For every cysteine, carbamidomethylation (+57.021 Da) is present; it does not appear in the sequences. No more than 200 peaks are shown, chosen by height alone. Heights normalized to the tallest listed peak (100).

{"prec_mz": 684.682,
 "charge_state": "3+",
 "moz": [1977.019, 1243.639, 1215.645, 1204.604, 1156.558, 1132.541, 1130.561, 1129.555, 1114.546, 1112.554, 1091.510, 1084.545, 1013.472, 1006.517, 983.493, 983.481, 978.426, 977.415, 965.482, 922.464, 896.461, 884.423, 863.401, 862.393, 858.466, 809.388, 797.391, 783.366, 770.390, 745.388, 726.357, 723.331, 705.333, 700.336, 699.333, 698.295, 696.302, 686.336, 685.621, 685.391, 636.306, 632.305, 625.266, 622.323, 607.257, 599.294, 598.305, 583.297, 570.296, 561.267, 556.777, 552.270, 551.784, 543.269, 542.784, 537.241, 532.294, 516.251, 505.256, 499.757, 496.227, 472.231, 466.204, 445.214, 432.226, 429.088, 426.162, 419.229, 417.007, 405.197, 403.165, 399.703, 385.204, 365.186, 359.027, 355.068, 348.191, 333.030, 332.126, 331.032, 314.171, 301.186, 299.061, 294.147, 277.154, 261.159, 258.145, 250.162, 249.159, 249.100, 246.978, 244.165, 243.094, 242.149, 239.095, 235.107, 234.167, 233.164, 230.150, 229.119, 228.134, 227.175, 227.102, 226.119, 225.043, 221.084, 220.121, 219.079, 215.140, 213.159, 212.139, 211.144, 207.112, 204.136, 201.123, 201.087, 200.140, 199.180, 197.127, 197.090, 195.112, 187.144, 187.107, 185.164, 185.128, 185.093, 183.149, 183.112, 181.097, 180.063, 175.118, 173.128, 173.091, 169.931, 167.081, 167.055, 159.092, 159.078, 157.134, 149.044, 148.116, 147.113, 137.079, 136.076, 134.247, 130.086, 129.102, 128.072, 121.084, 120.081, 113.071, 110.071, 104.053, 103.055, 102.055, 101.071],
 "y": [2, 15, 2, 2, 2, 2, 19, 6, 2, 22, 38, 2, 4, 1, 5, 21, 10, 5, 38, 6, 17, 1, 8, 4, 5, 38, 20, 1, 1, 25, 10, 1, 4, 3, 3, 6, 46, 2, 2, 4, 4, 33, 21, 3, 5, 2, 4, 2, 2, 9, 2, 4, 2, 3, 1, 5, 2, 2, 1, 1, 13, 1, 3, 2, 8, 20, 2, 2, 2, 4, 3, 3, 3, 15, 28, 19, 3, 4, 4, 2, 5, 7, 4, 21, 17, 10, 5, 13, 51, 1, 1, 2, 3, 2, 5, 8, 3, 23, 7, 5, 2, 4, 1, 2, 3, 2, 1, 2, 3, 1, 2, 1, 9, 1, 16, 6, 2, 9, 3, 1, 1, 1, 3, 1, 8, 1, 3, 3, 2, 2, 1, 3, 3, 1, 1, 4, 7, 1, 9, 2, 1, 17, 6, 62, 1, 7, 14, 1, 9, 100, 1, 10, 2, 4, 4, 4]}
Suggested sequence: FIAEHQAVSFLLAEMAM[Oxidation]K (prob. 99%)
Mods: oxidation on M17; Calculated monoisotopic mass: 2051.0220 Da; Share of listed intensity explained: 58%; Species: Danio rerio; Order not fixed by the main ion series: F1-I2, A3-H5
Fragment matches: 120.081 imm. F, 696.302 y6, 809.388 y7, 965.482 b9-H2O, 632.305 y6-CH4SO, 745.388 y7-CH4SO, 233.164 a2, 1112.554 b10-H2O, 625.266 y5, 294.147 y2, 797.391 b7, 1130.561 b10, 147.113 y1, 896.461 b8, 1243.639 b11, 365.186 y3, 129.102 y1-H2O, 496.227 y4, 726.357 b6, 261.159 b2, 110.071 imm. H, 121.084 imm. F isotope, 207.112 int SF-CO, 157.134 int IA-CO, 199.180 int LL-CO, 561.267 y5-CH4SO, 185.128 int IA, 432.226 y4-CH4SO, 235.107 int SF, 130.086 y1-NH3, 230.150 y2-CH4SO, 301.186 y3-CH4SO, 201.087 int AE, 922.464 y8, 607.257 y5-H2O, 983.493 b9, 314.171 int IAE, 258.145 int AVS, 405.197 y7++, 227.175 int LL, 101.071 imm. Q, 332.126 int AEM, 598.305 b5, 102.055 imm. E, 187.107 int VS, 403.165 int AEMA, 173.091 int AE-CO, 234.167 a2 isotope, 348.191 int SFL, 466.204 int AEHQ, 622.323 b11++, 104.053 imm. M, 556.777 b10-H2O++, 445.214 int LAEM, 219.079 int AM[Oxidation], 1156.558 y10, 1215.645 a11, 770.390 b14-NH3++, 148.116 y1 isotope

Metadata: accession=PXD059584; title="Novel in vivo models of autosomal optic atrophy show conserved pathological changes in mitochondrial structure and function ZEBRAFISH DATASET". The sample comes from Danio rerio. The sample: material: larval heads. Proteolysis was carried out with trypsin. What were the spectra measured on? Q Exactive. Fragment m/z values are singly charged equivalents where a charge could be assigned, and as recorded otherwise.